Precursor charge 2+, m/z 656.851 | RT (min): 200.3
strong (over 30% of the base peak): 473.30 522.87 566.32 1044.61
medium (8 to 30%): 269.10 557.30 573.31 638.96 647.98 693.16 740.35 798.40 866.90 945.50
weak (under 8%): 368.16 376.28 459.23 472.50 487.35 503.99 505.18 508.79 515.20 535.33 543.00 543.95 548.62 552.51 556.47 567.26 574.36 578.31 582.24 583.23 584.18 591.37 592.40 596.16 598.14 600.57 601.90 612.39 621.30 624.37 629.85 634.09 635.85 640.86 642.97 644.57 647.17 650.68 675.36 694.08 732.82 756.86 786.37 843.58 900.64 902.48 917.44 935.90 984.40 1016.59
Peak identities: y2 +SY (269.10), y3 +V (368.16), y4 +F (515.20), y6 +PQ (740.35), b3 +(tmt)-TEL (573.31), b5 +PQ (798.40), b6 +F (945.50), b7 +V (1044.61), a7 (1016.59), p-H2O++ (647.98), b3 13C (574.36)
Candidates, best first:
* (tmt)-TELPQFVSY [99%]
Modifications: a TMT 6/10/11-plex tag on the N-terminus
Monoisotopic mass: 1311.6914 Da
Intensity explained: 24%
From protein: Tubulin tyrosine ligase like 12 (Ttll12, D4A1Q9)
Precursor neutral mass: 1311.687 Da
Specificity: one end was not made by the enzyme
Residues the ladder does not order: T1-L3, P4-Q5, S8-Y9

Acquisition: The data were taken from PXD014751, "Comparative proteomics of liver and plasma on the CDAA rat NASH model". The material is from Rattus norvegicus. Sample conditions: strain: Han Wistar (RjHan:WI); time: 12 weeks on diet; diet: CDAA and CSAA animals mixed in one TMT plex. The proteins underwent trypsin digestion. Acquired on Orbitrap Fusion Lumos with CID. Fragment m/z values are accurate only to about 0.5.